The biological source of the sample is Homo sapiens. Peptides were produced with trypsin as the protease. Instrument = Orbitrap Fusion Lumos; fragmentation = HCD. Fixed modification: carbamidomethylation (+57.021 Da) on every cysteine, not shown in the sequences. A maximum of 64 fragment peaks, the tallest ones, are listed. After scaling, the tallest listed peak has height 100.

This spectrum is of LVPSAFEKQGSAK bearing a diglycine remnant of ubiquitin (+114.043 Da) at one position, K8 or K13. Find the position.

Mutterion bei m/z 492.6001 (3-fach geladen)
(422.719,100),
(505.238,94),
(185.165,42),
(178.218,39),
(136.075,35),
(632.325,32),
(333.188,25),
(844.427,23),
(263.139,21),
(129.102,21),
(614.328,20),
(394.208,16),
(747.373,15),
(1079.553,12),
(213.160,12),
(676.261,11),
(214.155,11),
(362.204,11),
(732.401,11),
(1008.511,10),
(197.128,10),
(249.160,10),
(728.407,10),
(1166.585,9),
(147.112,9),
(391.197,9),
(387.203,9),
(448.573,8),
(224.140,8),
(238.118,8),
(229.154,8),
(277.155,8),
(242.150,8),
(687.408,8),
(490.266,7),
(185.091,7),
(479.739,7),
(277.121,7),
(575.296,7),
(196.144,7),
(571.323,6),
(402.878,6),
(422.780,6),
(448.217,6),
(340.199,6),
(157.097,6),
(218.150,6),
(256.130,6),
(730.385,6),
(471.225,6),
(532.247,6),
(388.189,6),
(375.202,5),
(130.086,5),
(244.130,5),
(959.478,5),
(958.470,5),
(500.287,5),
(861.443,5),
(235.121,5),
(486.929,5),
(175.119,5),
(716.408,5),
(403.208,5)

A fit to y1 at 147.112, y4 at 362.204 and y5 at 490.266 is obtained with K8 and not with K13. The position is K8, as in LVPSAFEK(+114.04)QGSAK.

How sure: 0.99
Marked peaks:
m/z 147.112: y1
m/z 218.150: y2
m/z 362.204: y4
m/z 490.266: y5
m/z 732.401: y6
m/z 861.443: y7
m/z 1008.511: y8
m/z 1079.553: y9
m/z 1166.585: y10
m/z 632.325: y11++
m/z 213.160: b2
m/z 129.102: y1-H2O
m/z 130.086: y1-NH3
m/z 844.427: y7-NH3
m/z 422.719: y7-NH3++
m/z 185.165: a2
m/z 486.929: parent-NH3+++
m/z 238.118: internal-PSA-H2O
m/z 256.130: internal-PSA